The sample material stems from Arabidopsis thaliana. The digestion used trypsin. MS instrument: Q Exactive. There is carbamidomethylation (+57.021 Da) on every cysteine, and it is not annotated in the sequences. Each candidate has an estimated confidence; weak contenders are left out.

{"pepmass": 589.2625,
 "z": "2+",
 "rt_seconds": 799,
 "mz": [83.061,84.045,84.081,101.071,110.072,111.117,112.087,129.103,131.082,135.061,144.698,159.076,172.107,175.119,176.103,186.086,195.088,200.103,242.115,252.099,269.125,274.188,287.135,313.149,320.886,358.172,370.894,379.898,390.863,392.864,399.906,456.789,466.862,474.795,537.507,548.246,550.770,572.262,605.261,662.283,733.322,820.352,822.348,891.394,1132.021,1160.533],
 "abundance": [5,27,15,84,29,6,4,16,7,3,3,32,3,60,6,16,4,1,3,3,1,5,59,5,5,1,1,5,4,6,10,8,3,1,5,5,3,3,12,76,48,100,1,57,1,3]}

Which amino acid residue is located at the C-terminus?
Arginine, written R.

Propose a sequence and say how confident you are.
TGQASAGGGGSGDR (confident, 99%)

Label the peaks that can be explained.
- immonium Q-NH3, 84.045
- immonium Q, 101.071
- immonium R-NH3, 112.087
- a2, 131.082
- b2, 159.076
- int QA-CO, 172.107
- y1, 175.119
- int GQ, 186.086
- int QA, 200.103
- b3-H2O, 269.125
- b3, 287.135
- b4, 358.172
- y6, 548.246
- y7, 605.261
- y8, 662.283
- y9, 733.322
- y10, 820.352
- y11, 891.394

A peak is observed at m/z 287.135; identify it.
m/z 287.135 represents b3, namely the first 3 residues (TGQ), charge 1+.

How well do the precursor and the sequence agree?
Since the calculated m/z is 589.2632, the error works out to -1.3 ppm.

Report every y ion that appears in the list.
y1, y6, y7, y8, y9, y10 and y11.

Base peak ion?
The signal at m/z 820.352 is annotated y10: the last 10 residues (SAGGGGSGDR), charge 1+.